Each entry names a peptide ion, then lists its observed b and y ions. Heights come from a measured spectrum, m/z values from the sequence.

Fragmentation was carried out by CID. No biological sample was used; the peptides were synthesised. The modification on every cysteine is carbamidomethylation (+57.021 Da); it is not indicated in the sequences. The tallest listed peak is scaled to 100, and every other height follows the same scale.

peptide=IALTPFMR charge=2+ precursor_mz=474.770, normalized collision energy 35
185.128 [29] b2
275.644 [4] y4^2
298.213 [14] b3
382.710 [12] y6^2
399.260 [34] b4
418.228 [1] y7^2
453.228 [1] y3
550.281 [65] y4
651.328 [46] y5
764.412 [100] y6
774.422 [1] b7
835.449 [11] y7

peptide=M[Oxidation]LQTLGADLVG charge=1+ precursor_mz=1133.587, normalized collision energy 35
389.185 [1] b3
603.317 [7] b5
644.361 [3] y7
660.339 [2] b6
731.376 [4] b7
745.409 [3] y8
846.403 [10] b8
873.468 [3] y9
959.487 [33] b9
1058.555 [100] b10

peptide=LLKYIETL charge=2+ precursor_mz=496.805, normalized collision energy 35
227.175 [30] b2
233.150 [30] y2
259.670 [1] b4^2
355.270 [9] b3
362.192 [19] y3
380.734 [3] b6^2
383.721 [3] y6^2
431.258 [54] b7^2
440.263 [13] y7^2
475.276 [8] y4
518.334 [4] b4
631.418 [46] b5
638.340 [19] y5
760.460 [51] b6
766.435 [100] y6
861.508 [46] b7
879.519 [8] y7

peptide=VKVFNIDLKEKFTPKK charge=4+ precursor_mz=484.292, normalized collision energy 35
228.171 [7] b2
310.692 [1] y5^2
327.239 [3] b3
372.261 [3] y3
373.569 [36] y9^3
408.734 [1] b7^2
411.912 [1] y10^3
439.261 [2] y7^2
449.606 [2] y11^3
465.276 [5] b8^2
473.308 [3] y4
474.307 [1] b4
503.308 [2] y8^2
521.636 [2] b13^3
536.643 [11] y13^3
559.850 [9] y9^2
569.666 [100] y14^3
588.350 [3] b5
596.685 [13] b15^3
612.365 [18] y15^3
617.364 [18] y10^2
620.377 [2] y5
657.893 [7] b11^2
673.906 [6] y11^2
730.927 [19] y12^2
781.951 [4] b13^2
804.461 [5] y13^2
816.461 [11] b7

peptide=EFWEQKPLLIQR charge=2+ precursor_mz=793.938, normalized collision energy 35
303.178 [3] y2
416.262 [7] y3
463.198 [3] b3
498.322 [1] y8^2
529.346 [6] y4
562.843 [2] y9^2
592.240 [6] b4
642.430 [2] y5
655.883 [24] y10^2
720.299 [9] b5
729.417 [11] y11^2
739.482 [100] y6
848.394 [2] b6
867.577 [26] y7
995.636 [24] y8
1058.531 [2] b8
1124.679 [11] y9
1171.615 [3] b9
1284.699 [4] b10
1310.758 [3] y10
1412.757 [2] b11